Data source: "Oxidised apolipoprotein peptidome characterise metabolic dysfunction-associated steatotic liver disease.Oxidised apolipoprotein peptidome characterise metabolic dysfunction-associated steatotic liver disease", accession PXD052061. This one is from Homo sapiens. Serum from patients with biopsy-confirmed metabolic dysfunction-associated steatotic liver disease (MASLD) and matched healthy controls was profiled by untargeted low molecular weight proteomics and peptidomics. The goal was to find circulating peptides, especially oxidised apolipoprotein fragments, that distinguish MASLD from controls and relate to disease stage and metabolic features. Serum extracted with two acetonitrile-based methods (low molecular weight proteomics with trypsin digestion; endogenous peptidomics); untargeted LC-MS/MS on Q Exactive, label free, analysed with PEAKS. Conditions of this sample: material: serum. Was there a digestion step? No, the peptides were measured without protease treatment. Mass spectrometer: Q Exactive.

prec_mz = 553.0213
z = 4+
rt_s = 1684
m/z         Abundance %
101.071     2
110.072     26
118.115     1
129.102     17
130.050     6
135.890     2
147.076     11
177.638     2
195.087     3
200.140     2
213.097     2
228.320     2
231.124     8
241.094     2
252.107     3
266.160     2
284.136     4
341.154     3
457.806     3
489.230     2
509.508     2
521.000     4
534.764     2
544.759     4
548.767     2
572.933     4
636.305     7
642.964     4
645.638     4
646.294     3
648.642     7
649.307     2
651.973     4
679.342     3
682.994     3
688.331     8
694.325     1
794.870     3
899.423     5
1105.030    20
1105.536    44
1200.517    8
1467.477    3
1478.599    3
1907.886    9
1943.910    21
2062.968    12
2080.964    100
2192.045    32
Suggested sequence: KHNLGHGHKHERDQGHGHQ
Certainty: 0.90
Mods: none; Molecular formula: C91H137N39O27; Precursor mass error: +0.7 ppm; Matched intensity: 71%; From protein: Kininogen-1 (KNG1, P01042); Protein's organism: Homo sapiens; Neutral mass: 2208.056 Da
Annotation: y1 (147.076), y2 (284.136), y3 (341.154), y10 (1200.517), y12³⁺ (489.230), y15³⁺ (572.933), y17 (1943.910), y17³⁺ (648.642), y18 (2080.964), y18³⁺ (694.325), y18⁴⁺ (521.000), b2 (266.160), b18 (2062.968), b18³⁺ (688.331), y1-NH3 (130.050), b17-H2O (1907.886), prec-NH3⁴⁺ (548.767), prec²⁺ (1105.030), int(GH) (195.087), int(HN) (252.107), Q immonium (101.071), H immonium (110.072), prec²⁺ 13C (1105.536)